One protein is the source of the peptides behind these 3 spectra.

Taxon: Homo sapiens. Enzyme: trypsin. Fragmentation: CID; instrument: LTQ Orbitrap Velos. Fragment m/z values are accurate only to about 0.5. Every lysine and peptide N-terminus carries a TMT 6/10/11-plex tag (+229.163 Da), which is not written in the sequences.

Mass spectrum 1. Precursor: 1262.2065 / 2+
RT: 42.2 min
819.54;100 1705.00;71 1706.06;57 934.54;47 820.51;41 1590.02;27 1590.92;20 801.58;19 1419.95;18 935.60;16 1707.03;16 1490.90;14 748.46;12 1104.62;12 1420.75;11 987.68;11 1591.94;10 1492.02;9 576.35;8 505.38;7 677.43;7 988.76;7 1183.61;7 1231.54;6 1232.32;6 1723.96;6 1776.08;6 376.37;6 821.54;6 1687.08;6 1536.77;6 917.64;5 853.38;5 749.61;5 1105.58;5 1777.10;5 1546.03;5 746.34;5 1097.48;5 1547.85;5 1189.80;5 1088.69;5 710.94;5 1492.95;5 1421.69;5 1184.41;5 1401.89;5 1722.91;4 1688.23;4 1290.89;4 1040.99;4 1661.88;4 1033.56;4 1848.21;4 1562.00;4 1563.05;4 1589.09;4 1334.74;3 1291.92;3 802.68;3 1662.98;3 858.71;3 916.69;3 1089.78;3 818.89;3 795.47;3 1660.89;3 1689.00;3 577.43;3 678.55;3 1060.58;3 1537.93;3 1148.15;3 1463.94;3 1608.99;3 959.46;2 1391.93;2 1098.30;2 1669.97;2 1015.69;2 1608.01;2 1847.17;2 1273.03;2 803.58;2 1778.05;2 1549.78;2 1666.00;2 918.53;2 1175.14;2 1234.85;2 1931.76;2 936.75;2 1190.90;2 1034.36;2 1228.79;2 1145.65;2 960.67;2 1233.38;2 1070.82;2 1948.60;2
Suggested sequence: TLKGETTTEAVDAATAEK
Conf.: firm, 99%
Assignments: 376.37 = y1+ | 505.38 = y2+ | 576.35 = y3+ | 677.43 = y4+ | 748.46 = y5+ | 819.54 = y6+ | 934.54 = y7+ | 1033.56 = y8+ | 1104.62 = y9+ | 1334.74 = y11+ | 1536.77 = y13+ | 1666.00 = y14+ | 1722.91 = y15+ | 801.58 = b3+ | 858.71 = b4+ | 987.68 = b5+ | 1088.69 = b6+ | 1189.80 = b7+ | 1290.89 = b8+ | 1419.95 = b9+ | 1490.90 = b10+ | 1590.02 = b11+ | 1705.00 = b12+ | 1776.08 = b13+ | 1847.17 = b14+ | 1015.69 = y8-H2O+ | 1070.82 = b6-H2O+ | 1401.89 = b9-H2O+ | 1687.08 = b12-H2O+ | 1562.00 = a11+ | 577.43 = y3+ isotope | 678.55 = y4+ isotope | 749.61 = y5+ isotope | 802.68 = b3+ isotope | 820.51 = y6+ isotope | 935.60 = y7+ isotope | 988.76 = b5+ isotope | 1089.78 = b6+ isotope | 1105.58 = y9+ isotope | 1190.90 = b7+ isotope | 1291.92 = b8+ isotope | 1492.02 = b10+ isotope | 1537.93 = y13+ isotope | 1590.92 = b11+ isotope | 1688.23 = b12-H2O+ isotope | 1706.06 = b12+ isotope | 1723.96 = y15+ isotope | 1777.10 = b13+ isotope

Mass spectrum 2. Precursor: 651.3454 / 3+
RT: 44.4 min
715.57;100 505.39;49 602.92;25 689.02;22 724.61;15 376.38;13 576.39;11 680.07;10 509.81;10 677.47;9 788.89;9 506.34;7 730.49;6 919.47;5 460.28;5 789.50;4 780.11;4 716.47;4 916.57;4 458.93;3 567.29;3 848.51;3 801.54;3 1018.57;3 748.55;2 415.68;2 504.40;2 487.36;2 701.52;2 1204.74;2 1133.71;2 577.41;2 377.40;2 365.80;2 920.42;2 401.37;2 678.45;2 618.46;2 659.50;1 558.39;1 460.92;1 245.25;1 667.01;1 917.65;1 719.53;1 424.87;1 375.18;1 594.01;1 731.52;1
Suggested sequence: GETTTEAVDAATAEK
Conf.: firm, 99%
Assignments: 376.38 = y1+ | 505.39 = y2+ | 576.39 = y3+ | 677.47 = y4+ | 748.55 = y5+ | 848.51 = b6+ | 919.47 = b7+ | 460.28 = b7++ | 1018.57 = b8+ | 509.81 = b8++ | 567.29 = b9++ | 602.92 = b10++ | 689.02 = b12++ | 724.61 = b13++ | 788.89 = b14++ | 487.36 = y2-H2O+ | 730.49 = y5-H2O+ | 801.54 = y6-H2O+ | 916.57 = y7-H2O+ | 458.93 = y7-H2O++ | 701.52 = b5-H2O+ | 680.07 = b12-H2O++ | 715.57 = b13-H2O++ | 780.11 = b14-H2O++ | 377.40 = y1+ isotope | 506.34 = y2+ isotope | 577.41 = y3+ isotope | 678.45 = y4+ isotope | 731.52 = y5-H2O+ isotope | 917.65 = y7-H2O+ isotope | 920.42 = b7+ isotope

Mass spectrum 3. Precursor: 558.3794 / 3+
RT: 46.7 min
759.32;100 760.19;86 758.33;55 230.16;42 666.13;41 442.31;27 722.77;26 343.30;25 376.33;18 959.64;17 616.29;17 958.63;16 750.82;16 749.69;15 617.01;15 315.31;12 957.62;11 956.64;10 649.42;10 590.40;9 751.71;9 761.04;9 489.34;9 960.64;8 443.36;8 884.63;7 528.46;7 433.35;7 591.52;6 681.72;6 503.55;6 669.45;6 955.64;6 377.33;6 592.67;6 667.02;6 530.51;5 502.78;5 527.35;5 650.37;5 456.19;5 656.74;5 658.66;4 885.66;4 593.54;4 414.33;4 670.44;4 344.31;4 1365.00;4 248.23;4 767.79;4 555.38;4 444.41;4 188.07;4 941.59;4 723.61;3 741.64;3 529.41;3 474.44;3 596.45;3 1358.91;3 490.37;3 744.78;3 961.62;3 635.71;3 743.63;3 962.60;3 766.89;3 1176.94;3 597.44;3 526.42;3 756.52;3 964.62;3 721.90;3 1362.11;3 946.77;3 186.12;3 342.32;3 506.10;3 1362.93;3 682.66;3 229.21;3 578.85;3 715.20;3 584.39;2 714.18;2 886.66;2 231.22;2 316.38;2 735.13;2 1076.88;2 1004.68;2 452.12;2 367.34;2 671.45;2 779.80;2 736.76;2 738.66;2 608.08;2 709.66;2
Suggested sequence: LVINGKTLK
Conf.: firm, 99%
Assignments: 376.33 = y1+ | 489.34 = y2+ | 590.40 = y3+ | 474.44 = y4++ | 1004.68 = y5+ | 616.29 = y7++ | 666.13 = y8++ | 343.30 = b1+ | 442.31 = b2+ | 555.38 = b3+ | 669.45 = b4+ | 649.42 = b8++ | 315.31 = a1+ | 414.33 = a2+ | 377.33 = y1+ isotope | 443.36 = b2+ isotope | 490.37 = y2+ isotope

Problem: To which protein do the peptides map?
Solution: Immunoglobulin G-binding protein G (spg, P06654, Streptococcus sp.).

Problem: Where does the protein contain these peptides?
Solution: TLKGETTTEAVDAATAEK (237-254), GETTTEAVDAATAEK (240-254), LVINGKTLK (301-309).

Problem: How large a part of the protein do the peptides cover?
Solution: 6% (27 of 448 residues).